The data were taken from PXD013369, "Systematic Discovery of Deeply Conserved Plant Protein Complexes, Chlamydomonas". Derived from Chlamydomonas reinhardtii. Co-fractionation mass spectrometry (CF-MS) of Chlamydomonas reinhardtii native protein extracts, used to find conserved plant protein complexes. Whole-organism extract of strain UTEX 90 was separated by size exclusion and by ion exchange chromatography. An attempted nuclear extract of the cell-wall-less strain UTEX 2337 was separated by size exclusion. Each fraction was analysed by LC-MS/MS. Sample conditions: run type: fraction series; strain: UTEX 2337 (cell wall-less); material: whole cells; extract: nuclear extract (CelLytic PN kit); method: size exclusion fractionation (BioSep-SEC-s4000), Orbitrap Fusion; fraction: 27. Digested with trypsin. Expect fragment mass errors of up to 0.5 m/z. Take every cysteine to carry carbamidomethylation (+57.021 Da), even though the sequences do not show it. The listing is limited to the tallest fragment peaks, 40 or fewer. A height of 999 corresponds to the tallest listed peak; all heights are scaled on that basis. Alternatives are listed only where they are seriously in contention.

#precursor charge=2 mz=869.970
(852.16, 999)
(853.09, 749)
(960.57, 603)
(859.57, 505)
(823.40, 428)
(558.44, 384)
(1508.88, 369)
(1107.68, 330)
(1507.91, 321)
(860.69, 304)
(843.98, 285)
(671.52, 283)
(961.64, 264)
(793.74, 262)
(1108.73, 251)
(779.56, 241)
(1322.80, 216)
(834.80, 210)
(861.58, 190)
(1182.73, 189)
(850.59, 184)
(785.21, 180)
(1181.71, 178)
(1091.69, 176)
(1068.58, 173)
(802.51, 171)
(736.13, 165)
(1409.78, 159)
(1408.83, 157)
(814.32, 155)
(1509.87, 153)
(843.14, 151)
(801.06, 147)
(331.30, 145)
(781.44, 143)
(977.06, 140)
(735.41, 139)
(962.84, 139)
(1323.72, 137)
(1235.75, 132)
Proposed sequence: AVVFSQFTGMLNLVGR, probability 0.99
Modified residues: none; Monoisotopic mass: 1737.9236 Da; Backbone bonds with an ion: 13 of 15; Protein match: Uncharacterized protein (CHLRE_14g614400v5, A0A2K3CXG7)
Annotation: y3 at 331.30, y5 at 558.44, y6 at 671.52, y13(2+) at 735.41, b7 at 779.56, y14(2+) at 785.21, y7 at 802.51, y15(2+) at 834.80, y8 at 859.57, y8+i at 860.69, y9 at 960.57, y9+i at 961.64, b10 at 1068.58, y10 at 1107.68, y10+i at 1108.73, b11 at 1181.71, y11 at 1235.75, y12 at 1322.80, y12+i at 1323.72, b13 at 1408.83, b13+i at 1409.78, b14 at 1507.91, b14+i at 1508.88